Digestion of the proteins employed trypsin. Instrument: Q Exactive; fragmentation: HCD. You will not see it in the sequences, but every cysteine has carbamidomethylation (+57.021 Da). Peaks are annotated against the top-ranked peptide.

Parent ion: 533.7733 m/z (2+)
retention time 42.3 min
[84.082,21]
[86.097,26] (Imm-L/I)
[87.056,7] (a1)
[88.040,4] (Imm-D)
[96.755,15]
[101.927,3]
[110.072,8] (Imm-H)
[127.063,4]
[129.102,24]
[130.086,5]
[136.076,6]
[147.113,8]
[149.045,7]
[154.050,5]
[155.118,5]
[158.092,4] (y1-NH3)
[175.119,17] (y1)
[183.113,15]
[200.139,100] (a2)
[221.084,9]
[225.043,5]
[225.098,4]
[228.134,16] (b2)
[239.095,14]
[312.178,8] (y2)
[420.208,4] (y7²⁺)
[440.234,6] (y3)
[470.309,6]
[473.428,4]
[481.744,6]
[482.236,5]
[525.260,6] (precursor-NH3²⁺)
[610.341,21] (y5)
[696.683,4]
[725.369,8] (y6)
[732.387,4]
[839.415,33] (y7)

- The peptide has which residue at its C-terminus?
  Arginine (R).

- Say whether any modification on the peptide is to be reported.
  The answer is no.

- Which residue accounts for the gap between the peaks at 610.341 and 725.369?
  The difference is 115.028, which corresponds to aspartate (D), residue mass 115.027.

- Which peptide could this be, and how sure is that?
  NINDGIQHR - 0.99

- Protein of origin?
  Uncharacterized protein (TRIADDRAFT_55968, B3RTL5, Trichoplax adhaerens), residues 6501 to 6509.

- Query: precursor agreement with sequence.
  +0.5 ppm, based on a calculated m/z of 533.7731.